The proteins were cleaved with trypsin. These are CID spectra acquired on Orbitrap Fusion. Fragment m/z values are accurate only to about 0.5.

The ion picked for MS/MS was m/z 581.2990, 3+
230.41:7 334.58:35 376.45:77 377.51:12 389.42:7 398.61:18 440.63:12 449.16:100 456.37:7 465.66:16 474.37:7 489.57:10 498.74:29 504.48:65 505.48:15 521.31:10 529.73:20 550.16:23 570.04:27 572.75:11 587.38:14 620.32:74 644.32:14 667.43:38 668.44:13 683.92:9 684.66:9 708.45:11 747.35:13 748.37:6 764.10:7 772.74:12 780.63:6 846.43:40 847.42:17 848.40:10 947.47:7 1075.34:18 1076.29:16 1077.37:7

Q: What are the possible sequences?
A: VVEQMC(cam)VTQYQK(tmt)
Match confidence: near certain
Runners-up: none

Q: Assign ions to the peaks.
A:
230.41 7 n/a
334.58 35 y3++
376.45 77 y1
377.51 12 y1 isotope
389.42 7 n/a
398.61 18 y4++
440.63 12 n/a
449.16 100 y5++
456.37 7 b4
465.66 16 n/a
474.37 7 b8++
489.57 10 y6-H2O++
498.74 29 y6++
504.48 65 y2
505.48 15 y2 isotope
521.31 10 n/a
529.73 20 n/a
550.16 23 n/a
570.04 27 n/a
572.75 11 n/a
587.38 14 b5
620.32 74 n/a
644.32 14 y8++
667.43 38 y3
668.44 13 y3 isotope
683.92 9 b11++
684.66 9 n/a
708.45 11 n/a
747.35 13 b6
748.37 6 b6 isotope
764.10 7 n/a
772.74 12 y10++
780.63 6 n/a
846.43 40 b7
847.42 17 b7 isotope
848.40 10 n/a
947.47 7 b8
1075.34 18 b9
1076.29 16 n/a
1077.37 7 n/a

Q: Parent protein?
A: Major prion protein (Prnp, P04925), residues 208 to 219; it is shared, with other genes numbering 1.

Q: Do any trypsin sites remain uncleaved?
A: Zero missed sites.

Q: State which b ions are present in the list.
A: b4, b5, b6, b7, b8, b9 and b11.

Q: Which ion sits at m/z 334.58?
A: m/z 334.58 is assigned as y3++, that is, the last 3 residues (YQK), charge 2+.